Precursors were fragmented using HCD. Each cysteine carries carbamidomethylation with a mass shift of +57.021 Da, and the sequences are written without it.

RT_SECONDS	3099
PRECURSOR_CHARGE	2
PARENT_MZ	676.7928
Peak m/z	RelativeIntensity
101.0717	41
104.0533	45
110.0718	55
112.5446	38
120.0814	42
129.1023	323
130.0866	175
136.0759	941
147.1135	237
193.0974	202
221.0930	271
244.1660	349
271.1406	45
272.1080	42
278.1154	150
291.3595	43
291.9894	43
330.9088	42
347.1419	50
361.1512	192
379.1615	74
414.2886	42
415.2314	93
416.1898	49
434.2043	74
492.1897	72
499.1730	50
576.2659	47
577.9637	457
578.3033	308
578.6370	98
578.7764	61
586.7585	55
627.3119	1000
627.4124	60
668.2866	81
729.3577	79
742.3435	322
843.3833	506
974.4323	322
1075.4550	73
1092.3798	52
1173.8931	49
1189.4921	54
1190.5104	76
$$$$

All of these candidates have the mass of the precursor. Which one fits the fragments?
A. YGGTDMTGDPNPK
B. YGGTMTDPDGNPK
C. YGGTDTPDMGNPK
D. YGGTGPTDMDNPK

B, peptide YGGTMTDPDGNPK.

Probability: 99%
Peak identities: 147.1135: y1, 244.1660: y2, 415.2314: y4, 627.3119: y6, 742.3435: y7, 843.3833: y8, 974.4323: y9, 1075.4550: y10, 221.0930: b2, 278.1154: b3, 379.1615: b4, 129.1023: y1-H2O, 130.0866: y1-NH3, 586.7585: y12-NH3 2+, 361.1512: b4-H2O, 492.1897: b5-H2O, 1092.3798: b11-NH3, 193.0974: a2, 668.2866: precursor-NH3 2+, 347.1419: internal GGTM, 104.0533: imm M, 136.0759: imm Y